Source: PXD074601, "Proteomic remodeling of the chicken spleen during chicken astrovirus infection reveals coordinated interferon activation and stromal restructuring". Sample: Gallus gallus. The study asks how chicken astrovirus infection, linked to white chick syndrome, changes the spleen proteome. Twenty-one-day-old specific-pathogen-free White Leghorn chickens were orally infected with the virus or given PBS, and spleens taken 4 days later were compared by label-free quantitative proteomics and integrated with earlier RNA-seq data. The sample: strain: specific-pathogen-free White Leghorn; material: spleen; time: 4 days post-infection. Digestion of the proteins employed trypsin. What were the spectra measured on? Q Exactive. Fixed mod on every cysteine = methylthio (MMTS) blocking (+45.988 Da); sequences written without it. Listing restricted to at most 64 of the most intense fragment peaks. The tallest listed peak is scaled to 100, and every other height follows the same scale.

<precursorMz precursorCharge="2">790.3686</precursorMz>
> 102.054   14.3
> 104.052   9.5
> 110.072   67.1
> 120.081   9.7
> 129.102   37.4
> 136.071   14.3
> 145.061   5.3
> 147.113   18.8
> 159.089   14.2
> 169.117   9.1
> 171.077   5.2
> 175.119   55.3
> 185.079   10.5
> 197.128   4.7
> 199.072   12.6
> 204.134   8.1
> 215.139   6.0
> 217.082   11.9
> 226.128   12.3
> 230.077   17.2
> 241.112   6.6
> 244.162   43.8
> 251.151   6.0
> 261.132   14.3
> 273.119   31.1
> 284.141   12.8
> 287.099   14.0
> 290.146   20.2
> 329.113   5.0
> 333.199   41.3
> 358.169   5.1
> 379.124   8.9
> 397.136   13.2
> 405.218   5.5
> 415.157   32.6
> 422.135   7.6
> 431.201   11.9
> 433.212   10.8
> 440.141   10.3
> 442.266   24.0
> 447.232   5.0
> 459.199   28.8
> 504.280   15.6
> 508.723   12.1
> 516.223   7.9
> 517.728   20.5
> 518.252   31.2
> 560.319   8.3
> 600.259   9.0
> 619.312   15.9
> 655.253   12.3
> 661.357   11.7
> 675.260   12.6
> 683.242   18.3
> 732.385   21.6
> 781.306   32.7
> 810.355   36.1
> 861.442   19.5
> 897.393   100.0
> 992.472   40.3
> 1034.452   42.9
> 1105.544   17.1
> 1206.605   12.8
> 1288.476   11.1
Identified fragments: imm. E at 102.054 | imm. M at 104.052 | y1-H2O at 129.102 | y1 at 147.113 | y2 at 204.134 | b2 at 230.077 | b3 at 287.099 | y5 at 504.280 | y6 at 619.312 | y7 at 732.385 | y9 at 992.472 | y11 at 1206.605
Possible peptides:
1. DNGSTLMEIDGDKGK 99%
Mods: none
Theoretical neutral mass: 1578.7196 Da
Intensity explained: 19%
From protein: Actin like 6A (ACTL6A, A0A8V0YYJ9)
Stretches of unproven order: D1-N2, T5-L6, M7-E8, G11-K13